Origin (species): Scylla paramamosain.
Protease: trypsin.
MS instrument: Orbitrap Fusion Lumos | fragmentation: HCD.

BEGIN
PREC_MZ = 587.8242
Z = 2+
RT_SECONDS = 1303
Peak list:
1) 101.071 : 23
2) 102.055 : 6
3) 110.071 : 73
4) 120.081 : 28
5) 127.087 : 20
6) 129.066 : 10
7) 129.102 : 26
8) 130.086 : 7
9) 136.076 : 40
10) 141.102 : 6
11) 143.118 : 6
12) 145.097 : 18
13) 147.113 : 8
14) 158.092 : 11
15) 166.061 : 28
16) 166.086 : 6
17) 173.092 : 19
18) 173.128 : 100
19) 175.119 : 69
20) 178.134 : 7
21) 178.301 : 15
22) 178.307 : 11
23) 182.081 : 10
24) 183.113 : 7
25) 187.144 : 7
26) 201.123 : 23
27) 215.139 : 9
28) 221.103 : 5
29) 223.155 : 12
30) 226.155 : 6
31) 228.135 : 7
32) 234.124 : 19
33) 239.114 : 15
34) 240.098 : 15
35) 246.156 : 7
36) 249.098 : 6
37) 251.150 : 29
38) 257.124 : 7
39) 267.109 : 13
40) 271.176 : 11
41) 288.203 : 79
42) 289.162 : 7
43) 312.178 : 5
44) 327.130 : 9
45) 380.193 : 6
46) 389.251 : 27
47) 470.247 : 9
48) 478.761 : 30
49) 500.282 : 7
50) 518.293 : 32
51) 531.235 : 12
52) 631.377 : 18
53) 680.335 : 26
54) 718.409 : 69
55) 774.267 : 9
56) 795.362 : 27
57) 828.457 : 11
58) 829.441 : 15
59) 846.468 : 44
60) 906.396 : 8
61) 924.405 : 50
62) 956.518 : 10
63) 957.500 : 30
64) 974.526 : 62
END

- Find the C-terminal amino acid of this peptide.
  Arginine [R].

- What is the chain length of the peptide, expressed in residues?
  The peptide is 10 residues long.

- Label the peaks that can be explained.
  175.119 y1, 288.203 y2, 389.251 y3, 518.293 y4, 631.377 y5, 718.409 y6, 846.468 y7, 974.526 y8, 201.123 b2, 158.092 y1-NH3, 271.176 y2-NH3, 500.282 y4-H2O, 828.457 y7-H2O, 829.441 y7-NH3, 956.518 y8-H2O, 957.500 y8-NH3, 478.761 y8-H2O^2+, 183.113 b2-H2O, 173.128 a2, 187.144 TI-CO internal, 215.139 TI internal, 228.135 VQ internal, 257.124 QQ internal, 101.071 Imm-Q, 102.055 Imm-E

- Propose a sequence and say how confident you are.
  TVQQSLETIR (prob. 99%)

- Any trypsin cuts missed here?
  No.